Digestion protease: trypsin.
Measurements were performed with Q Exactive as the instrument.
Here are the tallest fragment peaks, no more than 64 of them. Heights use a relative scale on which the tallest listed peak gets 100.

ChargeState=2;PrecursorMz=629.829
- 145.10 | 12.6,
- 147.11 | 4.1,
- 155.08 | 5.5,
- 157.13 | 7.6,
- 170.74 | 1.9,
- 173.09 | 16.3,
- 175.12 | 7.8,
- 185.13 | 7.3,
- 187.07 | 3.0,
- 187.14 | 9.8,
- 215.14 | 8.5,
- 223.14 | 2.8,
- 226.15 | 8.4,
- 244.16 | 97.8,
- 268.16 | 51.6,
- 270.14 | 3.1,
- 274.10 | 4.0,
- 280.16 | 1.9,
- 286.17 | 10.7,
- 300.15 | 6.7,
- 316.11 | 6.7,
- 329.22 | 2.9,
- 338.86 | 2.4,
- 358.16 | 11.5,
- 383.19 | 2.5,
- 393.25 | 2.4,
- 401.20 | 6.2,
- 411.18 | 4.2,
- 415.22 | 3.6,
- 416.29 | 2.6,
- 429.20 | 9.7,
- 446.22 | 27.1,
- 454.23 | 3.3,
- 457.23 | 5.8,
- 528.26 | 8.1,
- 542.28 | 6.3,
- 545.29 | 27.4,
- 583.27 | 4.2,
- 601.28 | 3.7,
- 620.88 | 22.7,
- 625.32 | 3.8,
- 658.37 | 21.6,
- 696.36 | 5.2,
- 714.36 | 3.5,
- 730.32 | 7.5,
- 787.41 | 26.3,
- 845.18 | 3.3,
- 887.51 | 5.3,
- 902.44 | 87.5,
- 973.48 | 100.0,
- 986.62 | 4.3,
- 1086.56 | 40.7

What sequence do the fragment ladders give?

The precursor sits at m/z 629.829 with charge 2+, so the neutral mass is 1257.643 Da.

y ladder from the C-terminus, baseline water + proton = 19.018:
y1 147.11: +128.09 = K
y2 244.16: +97.05 = P
y4 446.22: +202.06 = a gap consistent with A + M, or C + V, or D + S
y5 545.29: +99.07 = V
y6 658.37: +113.08 = L/I
y7 787.41: +129.04 = E
y8 902.44: +115.03 = D
y9 973.48: +71.04 = A
y10 1086.56: +113.08 = L/I
Final y -> MH+: 172.09 = a gap consistent with A + T

Take a proton (1.007) as the start and read the b series from the N-terminus:
b2 173.09: +172.08 = a gap consistent with A + T
b3 286.17: +113.08 = L/I
b(n) 601.28: +315.11 = a gap consistent with E + W
b(n) 714.36: +113.08 = L/I

Result: <gap 172.08>LADELV<gap 202.06>PK, incomplete where a mass is shown. Mass does not tell L from I, so L stands for either.

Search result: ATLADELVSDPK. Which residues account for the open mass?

AT accounts for the 172.08 gap (calc. 172.085).
SD accounts for the 202.06 gap (calc. 202.059).
Total: 1257.645 Da calculated, 1257.643 Da from the precursor.

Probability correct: 99%
Annotated peaks: 145.10: a2; 147.11: y1; 155.08: b2-H2O; 157.13: internal LA-CO; 173.09: b2; 185.13: internal LA; 187.07: internal AD; 187.14: internal TL-CO; 215.14: internal TL; 226.15: y2-H2O; 244.16: y2; 268.16: b3-H2O; 286.17: b3; 300.15: internal LAD; 316.11: internal ADE; 358.16: internal DEL; 401.20: internal TLAD; 415.22: internal LVSD; 429.20: y4-NH3; 446.22: y4; 454.23: b5-H2O; 457.23: internal DELV; 528.26: y5-NH3; 545.29: y5; 583.27: b6-H2O; 601.28: b6; 658.37: y6; 696.36: b7-H2O; 714.36: b7; 787.41: y7; 902.44: y8; 973.48: y9; 1086.56: y10